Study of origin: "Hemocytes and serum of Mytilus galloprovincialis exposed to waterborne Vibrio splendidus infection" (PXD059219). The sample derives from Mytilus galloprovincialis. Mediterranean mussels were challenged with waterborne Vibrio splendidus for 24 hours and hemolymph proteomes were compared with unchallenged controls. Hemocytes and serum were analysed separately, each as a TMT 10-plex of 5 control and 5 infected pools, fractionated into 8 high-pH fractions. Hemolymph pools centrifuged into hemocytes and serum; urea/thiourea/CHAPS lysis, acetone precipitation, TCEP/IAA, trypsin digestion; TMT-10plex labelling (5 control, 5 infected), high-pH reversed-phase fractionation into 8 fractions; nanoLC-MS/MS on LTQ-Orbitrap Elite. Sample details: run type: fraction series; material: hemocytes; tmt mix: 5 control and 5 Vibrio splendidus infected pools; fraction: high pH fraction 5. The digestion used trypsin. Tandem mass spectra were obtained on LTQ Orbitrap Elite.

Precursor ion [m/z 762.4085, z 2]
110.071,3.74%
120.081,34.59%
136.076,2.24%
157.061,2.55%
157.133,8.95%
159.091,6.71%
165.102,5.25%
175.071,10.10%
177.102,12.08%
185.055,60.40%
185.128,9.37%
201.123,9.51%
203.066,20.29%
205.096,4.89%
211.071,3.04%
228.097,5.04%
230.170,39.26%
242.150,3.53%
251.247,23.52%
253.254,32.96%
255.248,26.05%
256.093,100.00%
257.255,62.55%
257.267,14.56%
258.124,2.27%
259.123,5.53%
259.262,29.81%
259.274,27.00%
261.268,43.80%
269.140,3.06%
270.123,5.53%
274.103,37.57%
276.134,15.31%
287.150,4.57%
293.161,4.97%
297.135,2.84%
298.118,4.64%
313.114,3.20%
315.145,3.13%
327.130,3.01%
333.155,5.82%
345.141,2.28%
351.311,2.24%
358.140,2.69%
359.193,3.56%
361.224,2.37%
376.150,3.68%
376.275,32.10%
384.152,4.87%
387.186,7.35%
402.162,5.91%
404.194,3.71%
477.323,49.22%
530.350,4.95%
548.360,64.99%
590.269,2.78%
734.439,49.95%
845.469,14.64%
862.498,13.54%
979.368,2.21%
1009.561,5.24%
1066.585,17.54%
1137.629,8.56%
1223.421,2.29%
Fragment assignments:
- b3-H2O, 256.093
- y3, 548.360
- b2-H2O, 185.055
- y4, 734.439
- y2, 477.323
- tag ion, 230.170
- b3, 274.103
- immonium F, 120.081
- y1, 376.275
- b2, 203.066
- y7, 1066.585
- FQ internal, 276.134
- y5-NH3, 845.469
- y5, 862.498
- GF-CO internal, 177.102
- a2, 175.071
- AI internal, 185.128
- AI-CO internal, 157.133
- y8, 1137.629
- b4, 387.186
- immonium W, 159.091
- GFQ internal, 333.155
- y6, 1009.561
- y3-H2O, 530.350
- GF internal, 205.096
- QW-CO internal, 287.150
- AGFQ internal, 404.194
- a4, 359.193
- IAG internal, 242.150
- QW internal, 315.145
- WA internal, 258.124
Interpretation: DSAIAGFQWATK[TMT6plex] - 0.99
Modified residues: a TMT 6/10/11-plex tag on K12 | Molecular formula: C67[13C]4H107N16[15N]O20 | Precursor mass error: +2.7 ppm | Share of listed intensity explained: 65% | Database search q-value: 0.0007 | From protein: Elongation factor 2 (MGAL_10B026869, A0A8B6EYD8) | Protein's organism: Mytilus galloprovincialis | Observed mass: 1522.802 Da | Stretches of unproven order: D1-S2